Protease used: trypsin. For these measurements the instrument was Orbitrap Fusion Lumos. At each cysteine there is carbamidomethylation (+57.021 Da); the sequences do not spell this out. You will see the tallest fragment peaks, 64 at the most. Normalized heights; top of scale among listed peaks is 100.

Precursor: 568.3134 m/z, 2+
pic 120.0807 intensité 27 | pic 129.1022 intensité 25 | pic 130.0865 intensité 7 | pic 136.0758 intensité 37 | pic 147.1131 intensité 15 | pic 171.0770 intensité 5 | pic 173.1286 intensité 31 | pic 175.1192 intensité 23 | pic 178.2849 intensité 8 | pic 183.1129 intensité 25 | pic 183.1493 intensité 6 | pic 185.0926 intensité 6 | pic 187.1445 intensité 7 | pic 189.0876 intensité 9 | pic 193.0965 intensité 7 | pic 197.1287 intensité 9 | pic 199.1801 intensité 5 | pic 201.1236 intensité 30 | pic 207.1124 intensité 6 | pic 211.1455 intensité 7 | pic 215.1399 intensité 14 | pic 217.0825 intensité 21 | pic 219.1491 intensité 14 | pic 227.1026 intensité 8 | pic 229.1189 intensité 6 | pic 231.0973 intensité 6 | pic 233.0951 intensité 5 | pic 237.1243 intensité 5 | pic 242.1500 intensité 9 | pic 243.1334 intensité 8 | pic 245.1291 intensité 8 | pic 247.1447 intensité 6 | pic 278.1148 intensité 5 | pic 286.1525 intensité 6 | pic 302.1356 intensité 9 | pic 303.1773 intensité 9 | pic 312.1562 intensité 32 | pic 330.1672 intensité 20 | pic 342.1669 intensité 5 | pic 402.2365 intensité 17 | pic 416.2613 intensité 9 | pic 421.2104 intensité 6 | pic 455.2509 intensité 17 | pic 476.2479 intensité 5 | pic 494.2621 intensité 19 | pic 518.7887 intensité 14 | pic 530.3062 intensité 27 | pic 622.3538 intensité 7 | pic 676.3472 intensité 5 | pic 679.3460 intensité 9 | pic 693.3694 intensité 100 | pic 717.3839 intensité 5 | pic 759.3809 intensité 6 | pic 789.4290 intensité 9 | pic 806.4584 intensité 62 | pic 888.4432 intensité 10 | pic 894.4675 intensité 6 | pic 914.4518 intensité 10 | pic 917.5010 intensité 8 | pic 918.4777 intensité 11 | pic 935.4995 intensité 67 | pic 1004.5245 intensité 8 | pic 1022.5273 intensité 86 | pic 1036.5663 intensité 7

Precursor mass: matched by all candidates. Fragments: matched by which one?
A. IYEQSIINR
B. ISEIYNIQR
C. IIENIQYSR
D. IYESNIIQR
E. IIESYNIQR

Answer: B, ISEIYNIQR. Ion matches (b and y): 2 for A, 10 for B, 2 for C, 4 for D and 6 for E.

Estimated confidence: confident, 99%
Fragment ions:
y_1 175.12
y_2 303.18
y_3 416.26
y_4 530.31
y_5 693.37
y_6 806.46
y_7 935.50
y_8 1022.53
b_2 201.12
b_3 330.17
y_2-NH3 286.15
y_5-NH3 676.35
y_6-NH3 789.43
y_7-NH3 918.48
y_8-H2O 1004.52
b_2-H2O 183.11
b_3-H2O 312.16
a_2 173.13
int(SE-CO) 189.09
int(EI-CO) 215.14
int(SE) 217.08
int(IQ) 242.15
int(EI) 243.13
int(YN) 278.11
Imm-Y 136.08